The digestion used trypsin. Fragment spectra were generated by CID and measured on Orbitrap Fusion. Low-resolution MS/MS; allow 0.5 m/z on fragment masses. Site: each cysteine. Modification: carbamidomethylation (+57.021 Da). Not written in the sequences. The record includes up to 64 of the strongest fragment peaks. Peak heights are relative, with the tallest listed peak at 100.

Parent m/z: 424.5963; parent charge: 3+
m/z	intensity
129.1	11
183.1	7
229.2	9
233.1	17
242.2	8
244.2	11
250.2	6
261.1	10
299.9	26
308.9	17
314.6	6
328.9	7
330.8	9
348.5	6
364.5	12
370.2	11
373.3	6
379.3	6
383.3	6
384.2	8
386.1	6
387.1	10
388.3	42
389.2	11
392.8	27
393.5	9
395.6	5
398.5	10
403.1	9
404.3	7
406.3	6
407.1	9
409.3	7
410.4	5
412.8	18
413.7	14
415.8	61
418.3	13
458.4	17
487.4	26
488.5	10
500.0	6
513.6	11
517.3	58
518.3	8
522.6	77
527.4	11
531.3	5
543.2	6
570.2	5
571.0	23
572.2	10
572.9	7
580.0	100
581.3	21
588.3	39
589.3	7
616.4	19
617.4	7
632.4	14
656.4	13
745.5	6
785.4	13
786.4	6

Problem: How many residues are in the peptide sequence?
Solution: A total of 11 residues.

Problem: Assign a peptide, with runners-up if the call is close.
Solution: LDKAVEEVIKK - 99%

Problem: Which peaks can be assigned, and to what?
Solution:
- b2, 229.2
- y4(2+), 244.2
- y5(2+), 308.9
- b6(2+), 328.9
- y6(2+), 373.3
- b7-H2O(2+), 384.2
- y3, 388.3
- y3+i, 389.2
- b7(2+), 393.5
- y8(2+), 458.4
- y4, 487.4
- y4+i, 488.5
- y9(2+), 522.6
- b5, 527.4
- y10(2+), 580.0
- y5, 616.4
- y5+i, 617.4
- b6, 656.4
- y6, 745.5
- b7, 785.4
- b7+i, 786.4

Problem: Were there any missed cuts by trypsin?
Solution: Number missed: 2, directly after K3 and K10.

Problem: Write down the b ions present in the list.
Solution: b2, b5, b6 and b7.

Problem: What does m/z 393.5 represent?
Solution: The peak at m/z 393.5 is assigned to b7(2+), which represents the first 7 residues (LDKAVEE), charge 2+.

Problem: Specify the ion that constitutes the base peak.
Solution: m/z 580.0: y10(2+), the last 10 residues (DKAVEEVIKK), charge 2+.